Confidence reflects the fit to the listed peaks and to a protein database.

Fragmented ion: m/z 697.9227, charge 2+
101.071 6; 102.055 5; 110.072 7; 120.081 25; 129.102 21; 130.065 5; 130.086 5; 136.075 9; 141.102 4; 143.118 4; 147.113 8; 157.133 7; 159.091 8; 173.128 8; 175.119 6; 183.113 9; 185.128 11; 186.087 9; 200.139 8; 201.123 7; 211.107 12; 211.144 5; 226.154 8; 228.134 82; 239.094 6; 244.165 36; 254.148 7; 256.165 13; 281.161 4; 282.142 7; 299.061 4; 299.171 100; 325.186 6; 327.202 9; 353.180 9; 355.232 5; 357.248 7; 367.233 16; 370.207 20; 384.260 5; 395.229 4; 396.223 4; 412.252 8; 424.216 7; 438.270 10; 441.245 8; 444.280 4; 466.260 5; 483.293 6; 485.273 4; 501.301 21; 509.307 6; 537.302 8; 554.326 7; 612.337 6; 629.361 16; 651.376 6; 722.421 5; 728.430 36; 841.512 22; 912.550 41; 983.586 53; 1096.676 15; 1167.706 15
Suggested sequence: LNALAAIVQGSLPK (near certain)
Precursor mass error: +1.1 ppm | Cleavages seen: 12 of 13 | Protein's organism: Homo sapiens | Precursor neutral mass: 1393.831 Da | Order not shown by the fragments: L1-N2
Peak annotations: [(101.07, "immonium Q"), (129.10, "y1-H2O"), (130.09, "y1-NH3"), (147.11, "y1"), (157.13, "int. AL-CO"), (173.13, "int. SL-CO"), (183.11, "int. SL-H2O"), (185.13, "int. AL"), (186.09, "int. NA"), (200.14, "a2"), (201.12, "int. SL"), (211.11, "b2-NH3"), (211.14, "int. LP"), (226.15, "y2-H2O"), (228.13, "b2"), (244.17, "y2"), (256.17, "int. ALA"), (281.16, "b3-H2O"), (282.14, "b3-NH3"), (299.17, "b3"), (327.20, "int. ALAA"), (355.23, "int. AAIV"), (357.25, "y3"), (370.21, "int. NALA"), (384.26, "a4"), (395.23, "b4-NH3"), (412.25, "b4"), (444.28, "y4"), (466.26, "b5-NH3"), (483.29, "b5"), (501.30, "y5"), (537.30, "b6-NH3"), (554.33, "b6"), (612.34, "y6-NH3"), (629.36, "y6"), (728.43, "y7"), (841.51, "y8"), (912.55, "y9"), (983.59, "y10"), (1096.68, "y11"), (1167.71, "y12")]

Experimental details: Sample species: Homo sapiens. The digestion used trypsin. Fragmentation method: HCD.